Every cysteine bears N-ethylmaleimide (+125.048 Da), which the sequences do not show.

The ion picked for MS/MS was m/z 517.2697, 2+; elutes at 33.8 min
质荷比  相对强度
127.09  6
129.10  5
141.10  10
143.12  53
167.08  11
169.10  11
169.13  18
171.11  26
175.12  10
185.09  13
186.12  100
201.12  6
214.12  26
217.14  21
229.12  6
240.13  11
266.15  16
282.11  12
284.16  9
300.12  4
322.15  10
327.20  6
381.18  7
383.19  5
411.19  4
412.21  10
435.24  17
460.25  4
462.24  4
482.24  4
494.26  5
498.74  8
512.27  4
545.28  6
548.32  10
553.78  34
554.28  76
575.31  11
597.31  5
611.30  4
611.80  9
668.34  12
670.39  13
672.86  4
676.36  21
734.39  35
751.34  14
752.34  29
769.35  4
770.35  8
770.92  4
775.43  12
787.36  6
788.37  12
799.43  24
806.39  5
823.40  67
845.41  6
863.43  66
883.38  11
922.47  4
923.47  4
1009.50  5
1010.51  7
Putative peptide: AVEGEIIM(ox)R
Certainty: very strong, 99%
Other candidates: -
Error: -2.4 ppm
Bond coverage: 6 of 8
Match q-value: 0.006
Precursor neutral mass: 1032.525 Da
Annotation:
* 175.12 = y1
* 322.15 = y2
* 435.24 = y3
* 548.32 = y4
* 734.39 = y6
* 863.43 = y7
* 171.11 = b2
* 266.15 = y4-NH3²⁺
* 670.39 = y6-CH4SO
* 799.43 = y7-CH4SO
* 845.41 = y7-H2O
* 143.12 = a2
Apparently also in the isolation window: NVLDPSVPEHQANK (3+), giving b2 214.12, b3 327.20, y4 460.25, y5 597.31, y7 823.40, y8 922.47, y9 1009.50

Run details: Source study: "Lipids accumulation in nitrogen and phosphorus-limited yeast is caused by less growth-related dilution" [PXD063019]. Organisms in this study: Yarrowia lipolytica and Rhodotorula toruloides. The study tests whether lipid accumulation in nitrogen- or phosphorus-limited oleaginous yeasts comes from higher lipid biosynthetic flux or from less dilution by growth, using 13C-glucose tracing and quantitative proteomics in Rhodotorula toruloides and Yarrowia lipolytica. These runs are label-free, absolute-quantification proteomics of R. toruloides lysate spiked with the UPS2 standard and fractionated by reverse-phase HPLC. Sample conditions: strain: IFO0880; material: cells; method: label-free data-dependent acquisition, Orbitrap Fusion Lumos. Protein digestion was performed with trypsin. Fragmentation = HCD.